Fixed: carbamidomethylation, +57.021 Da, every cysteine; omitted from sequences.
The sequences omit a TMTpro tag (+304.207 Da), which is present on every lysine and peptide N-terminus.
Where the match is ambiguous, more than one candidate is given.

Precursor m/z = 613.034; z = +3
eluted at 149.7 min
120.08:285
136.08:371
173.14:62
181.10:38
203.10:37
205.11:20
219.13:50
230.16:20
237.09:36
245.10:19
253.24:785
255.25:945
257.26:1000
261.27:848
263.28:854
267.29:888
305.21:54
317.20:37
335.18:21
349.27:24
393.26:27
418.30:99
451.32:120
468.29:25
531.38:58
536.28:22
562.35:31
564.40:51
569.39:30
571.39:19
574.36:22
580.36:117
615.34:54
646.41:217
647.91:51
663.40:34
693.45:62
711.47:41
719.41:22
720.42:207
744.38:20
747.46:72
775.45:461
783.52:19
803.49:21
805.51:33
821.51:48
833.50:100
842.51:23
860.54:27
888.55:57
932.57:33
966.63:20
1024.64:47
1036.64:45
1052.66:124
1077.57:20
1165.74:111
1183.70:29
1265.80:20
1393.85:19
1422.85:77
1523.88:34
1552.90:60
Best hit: LLDEIQQLEK (0.90)
Chemical formula: C70[13C]14H143N15[15N]4O25
Theoretical neutral mass: 1836.0854 Da
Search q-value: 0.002
Fragment ions: 451.32 y1, 580.36 y2, 693.45 y3, 821.51 y4, 418.30 b1, 531.38 b2, 646.41 b3, 775.45 b4, 888.55 b5, 562.35 y2-H2O, 803.49 y4-H2O, 747.46 a4, 860.54 a5
Looks chimeric with: KVESLQEEIAFLK (4+, m/z 612.37): 564.40 y2, 711.47 y3, 1052.66 b4, 1165.74 b5, 1422.85 b7

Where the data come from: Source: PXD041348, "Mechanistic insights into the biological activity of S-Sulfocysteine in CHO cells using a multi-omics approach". Source organism: Cricetulus griseus. Sample details: run type: fraction series; strain: CHO-K1 GS; material: cells; extract: tryptic peptides, high pH reversed-phase fraction; fraction: fraction 3. The sample was digested using trypsin. Acquisition was done on timsTOF Pro.